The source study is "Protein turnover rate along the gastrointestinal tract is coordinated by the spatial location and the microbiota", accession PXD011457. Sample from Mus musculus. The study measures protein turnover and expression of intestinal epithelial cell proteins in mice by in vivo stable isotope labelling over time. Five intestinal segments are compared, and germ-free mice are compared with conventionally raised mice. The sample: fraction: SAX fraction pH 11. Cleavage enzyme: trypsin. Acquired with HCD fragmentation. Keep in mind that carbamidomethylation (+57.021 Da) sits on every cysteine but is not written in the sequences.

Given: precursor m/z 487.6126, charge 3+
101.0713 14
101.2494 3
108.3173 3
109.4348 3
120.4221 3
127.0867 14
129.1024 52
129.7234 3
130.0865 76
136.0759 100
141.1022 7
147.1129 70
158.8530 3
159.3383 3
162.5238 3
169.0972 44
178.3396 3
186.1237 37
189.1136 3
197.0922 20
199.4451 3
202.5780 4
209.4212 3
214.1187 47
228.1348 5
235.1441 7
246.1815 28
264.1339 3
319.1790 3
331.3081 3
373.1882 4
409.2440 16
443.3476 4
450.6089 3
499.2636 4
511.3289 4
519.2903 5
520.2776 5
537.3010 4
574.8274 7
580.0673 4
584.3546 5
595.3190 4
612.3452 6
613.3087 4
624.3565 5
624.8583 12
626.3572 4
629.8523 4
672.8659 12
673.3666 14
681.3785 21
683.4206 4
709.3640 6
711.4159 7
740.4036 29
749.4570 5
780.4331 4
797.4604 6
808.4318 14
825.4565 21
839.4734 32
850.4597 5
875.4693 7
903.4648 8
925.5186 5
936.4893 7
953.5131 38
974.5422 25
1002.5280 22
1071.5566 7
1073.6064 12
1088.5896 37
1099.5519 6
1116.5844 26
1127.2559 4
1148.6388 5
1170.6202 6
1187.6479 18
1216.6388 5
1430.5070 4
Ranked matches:
1. VNVNERLVQYVK	almost certain
Modifications: none
Bond coverage: 9 of 11
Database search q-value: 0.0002
Source protein: Amine oxidase [flavin-containing] A (Maoa, Q64133)
Order not fixed by the main ion series: N4-R6
Interpreted peaks:
101.0713,Imm-Q
129.1024,y1-H2O
130.0865,y1-NH3
136.0759,Imm-Y
147.1129,y1
186.1237,a2
197.0922,b2-NH3
214.1187,b2
228.1348,internal VQ
246.1815,y2
409.2440,y3
499.2636,internal VNER
519.2903,y4-H2O
520.2776,y4-NH3
537.3010,y4
574.8274,y9(2+)
624.3565,y10(2+)
672.8659,y11-NH3(2+)
673.3666,y11-NH3(2+) iso1
681.3785,y11(2+)
749.4570,y6
797.4604,a7
808.4318,b7-NH3
825.4565,b7
1148.6388,y9